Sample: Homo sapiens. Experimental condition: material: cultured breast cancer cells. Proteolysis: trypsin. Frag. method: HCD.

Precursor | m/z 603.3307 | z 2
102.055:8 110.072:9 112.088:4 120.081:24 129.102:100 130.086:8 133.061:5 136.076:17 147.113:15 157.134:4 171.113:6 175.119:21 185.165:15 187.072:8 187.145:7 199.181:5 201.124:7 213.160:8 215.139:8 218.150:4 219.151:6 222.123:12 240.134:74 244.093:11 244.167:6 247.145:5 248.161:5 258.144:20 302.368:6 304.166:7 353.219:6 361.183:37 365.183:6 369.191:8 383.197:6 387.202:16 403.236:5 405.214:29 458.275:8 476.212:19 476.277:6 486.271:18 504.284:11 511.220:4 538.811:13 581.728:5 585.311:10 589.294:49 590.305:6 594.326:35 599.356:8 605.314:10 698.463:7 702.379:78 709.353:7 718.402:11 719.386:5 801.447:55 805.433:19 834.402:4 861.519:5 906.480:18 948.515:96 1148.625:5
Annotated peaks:
- y1, 175.119
- y3, 361.183
- y4, 476.212
- y5, 589.294
- y6, 702.379
- y7, 801.447
- y8, 948.515
- y9(2+), 538.811
- b2, 258.144
- b3, 405.214
- b4, 504.284
- b2-H2O, 240.134
- b3-H2O, 387.202
- b4-H2O, 486.271
- b5-H2O, 599.356
- a1, 102.055
- precursor-H2O(2+), 594.326
- VL-CO internal, 185.165
- GE internal, 187.072
- VL internal, 213.160
- FV-CO internal, 219.151
- FV internal, 247.145
- immonium R-NH3, 112.088
- immonium F, 120.081
Proposed peptide: EKFVLLDGER, probability 0.99
Modifications: none | Chemical formula: C54H88N14O17 | Calculated mass: 1204.6452 Da | Precursor error: +1.4 ppm | Explained intensity: 62% | Cleavages seen: 8 of 9 | Protein: Protein FAM83E (FAM83E, Q2M2I3) | Observed mass: 1204.647 Da | Residues whose order the peaks leave open: G8-E9